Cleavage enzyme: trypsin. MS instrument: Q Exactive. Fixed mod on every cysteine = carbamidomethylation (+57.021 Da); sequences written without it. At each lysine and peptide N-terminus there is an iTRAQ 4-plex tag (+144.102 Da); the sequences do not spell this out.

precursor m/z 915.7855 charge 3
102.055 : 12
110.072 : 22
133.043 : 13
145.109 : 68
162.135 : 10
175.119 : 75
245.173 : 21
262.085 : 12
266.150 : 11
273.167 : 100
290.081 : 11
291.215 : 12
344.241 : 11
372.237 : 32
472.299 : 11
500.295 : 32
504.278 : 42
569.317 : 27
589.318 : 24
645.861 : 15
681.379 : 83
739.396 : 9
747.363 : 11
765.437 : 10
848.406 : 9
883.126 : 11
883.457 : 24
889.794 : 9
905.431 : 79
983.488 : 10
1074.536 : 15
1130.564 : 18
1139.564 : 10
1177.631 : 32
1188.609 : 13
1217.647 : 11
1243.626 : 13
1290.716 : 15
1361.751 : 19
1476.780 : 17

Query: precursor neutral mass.
2744.335 Da. Working: subtract the proton mass 1.00728 from the m/z, then multiply by 3.

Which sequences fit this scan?
QVQS[+79.9663]LTCEVDALKGTNESLER, probability 95%

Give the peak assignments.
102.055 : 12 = E immonium
110.072 : 22 = n/a
133.043 : 13 = C(cam) immonium
145.109 : 68 = cleaved tag
162.135 : 10 = n/a
175.119 : 75 = y1
245.173 : 21 = a1
262.085 : 12 = internal TC
266.150 : 11 = n/a
273.167 : 100 = b1
290.081 : 11 = internal CE
291.215 : 12 = n/a
344.241 : 11 = a2
372.237 : 32 = b2
472.299 : 11 = a3
500.295 : 32 = b3
504.278 : 42 = y4
569.317 : 27 = b4-H3PO4
589.318 : 24 = y9++
645.861 : 15 = y10++
681.379 : 83 = y11++
739.396 : 9 = n/a
747.363 : 11 = y6
765.437 : 10 = n/a
848.406 : 9 = y7
883.126 : 11 = precursor-H3PO4+++
883.457 : 24 = precursor-H3PO4+++ isotope
889.794 : 9 = n/a
905.431 : 79 = y8
983.488 : 10 = y16++
1074.536 : 15 = y18-H3PO4++
1130.564 : 18 = n/a
1139.564 : 10 = n/a
1177.631 : 32 = y9
1188.609 : 13 = n/a
1217.647 : 11 = n/a
1243.626 : 13 = n/a
1290.716 : 15 = y10
1361.751 : 19 = y11
1476.780 : 17 = y12

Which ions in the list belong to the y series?
y1, y4, y6, y7, y8, y9, y10, y11, y12 and y16.